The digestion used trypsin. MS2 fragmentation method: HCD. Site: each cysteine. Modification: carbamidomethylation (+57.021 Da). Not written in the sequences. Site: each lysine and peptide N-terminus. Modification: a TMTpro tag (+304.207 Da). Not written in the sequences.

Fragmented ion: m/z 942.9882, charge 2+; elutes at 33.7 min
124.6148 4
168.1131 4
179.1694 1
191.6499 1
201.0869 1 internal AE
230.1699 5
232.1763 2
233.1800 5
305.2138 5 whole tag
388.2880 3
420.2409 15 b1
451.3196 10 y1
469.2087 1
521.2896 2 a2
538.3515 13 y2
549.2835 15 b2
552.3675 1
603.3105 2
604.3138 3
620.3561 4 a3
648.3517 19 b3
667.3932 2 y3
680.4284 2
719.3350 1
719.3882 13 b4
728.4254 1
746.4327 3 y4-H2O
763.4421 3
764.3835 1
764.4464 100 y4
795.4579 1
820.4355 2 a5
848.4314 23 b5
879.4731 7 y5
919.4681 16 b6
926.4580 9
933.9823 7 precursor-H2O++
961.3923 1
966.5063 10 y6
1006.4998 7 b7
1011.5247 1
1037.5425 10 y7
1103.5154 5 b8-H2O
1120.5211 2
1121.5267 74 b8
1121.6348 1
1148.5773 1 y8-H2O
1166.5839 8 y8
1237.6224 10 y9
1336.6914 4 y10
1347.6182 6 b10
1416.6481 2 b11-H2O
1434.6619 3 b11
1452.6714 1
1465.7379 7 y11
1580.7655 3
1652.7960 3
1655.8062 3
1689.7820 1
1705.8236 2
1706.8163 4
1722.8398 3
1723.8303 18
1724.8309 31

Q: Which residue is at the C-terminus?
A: Lysine (K)

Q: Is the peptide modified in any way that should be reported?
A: No, none to report.

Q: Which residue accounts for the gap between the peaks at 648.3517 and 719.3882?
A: With a residue mass of 71.0371, alanine (A) matches the gap of 71.0365.

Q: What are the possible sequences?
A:
1. DEVAEASDPESK (99%)

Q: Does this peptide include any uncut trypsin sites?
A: No site was missed.

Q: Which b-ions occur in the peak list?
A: b1, b2, b3, b4, b5, b6, b7, b8, b10 and b11.